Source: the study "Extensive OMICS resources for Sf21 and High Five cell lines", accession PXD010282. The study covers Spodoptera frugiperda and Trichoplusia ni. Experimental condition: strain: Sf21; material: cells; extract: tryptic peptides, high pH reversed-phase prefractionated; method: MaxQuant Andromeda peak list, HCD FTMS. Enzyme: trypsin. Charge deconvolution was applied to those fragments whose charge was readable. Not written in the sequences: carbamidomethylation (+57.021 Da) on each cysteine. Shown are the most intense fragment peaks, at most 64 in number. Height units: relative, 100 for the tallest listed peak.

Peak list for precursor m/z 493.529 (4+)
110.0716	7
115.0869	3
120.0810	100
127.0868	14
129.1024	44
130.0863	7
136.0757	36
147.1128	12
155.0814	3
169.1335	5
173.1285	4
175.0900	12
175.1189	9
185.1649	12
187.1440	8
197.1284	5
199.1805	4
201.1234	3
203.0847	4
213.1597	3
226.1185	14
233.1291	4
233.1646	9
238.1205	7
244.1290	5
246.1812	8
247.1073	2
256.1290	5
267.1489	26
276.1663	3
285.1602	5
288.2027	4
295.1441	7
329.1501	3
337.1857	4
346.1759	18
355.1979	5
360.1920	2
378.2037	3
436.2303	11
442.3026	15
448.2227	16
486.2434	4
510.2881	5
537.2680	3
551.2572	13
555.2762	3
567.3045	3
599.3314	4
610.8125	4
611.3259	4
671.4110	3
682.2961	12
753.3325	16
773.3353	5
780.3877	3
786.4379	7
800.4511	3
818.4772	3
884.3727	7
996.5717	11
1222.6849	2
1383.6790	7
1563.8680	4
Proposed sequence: FFIVDKPQPVDKDPVVK (confidence 99%)
Molecular formula: C94H147N21O25
Calculated monoisotopic mass: 1970.0877 Da
Bond coverage: 8 of 16
Source protein: SFRICE_004406 (SFRICE_004406, A0A2H1V5H5)
Position in protein: 124-140
Species: Spodoptera frugiperda
Measured neutral mass: 1970.087 Da
Order not shown by the fragments: V4-Q8, P9-V10, D11-D13
Annotation:
| m/z | ion |
|---|---|
| 147.1128 | y1 |
| 246.1812 | y2 |
| 173.1285 | y3²⁺ |
| 442.3026 | y4 |
| 800.4511 | y7 |
| 996.5717 | y9 |
| 1563.8680 | y14 |
| 295.1441 | b2 |
| 129.1024 | y1-H2O |
| 130.0863 | y1-NH3 |
| 267.1489 | a2 |
| 537.2680 | int(PQPVD) |
| 555.2762 | int(PVDKD) |
| 120.0810 | Imm-F |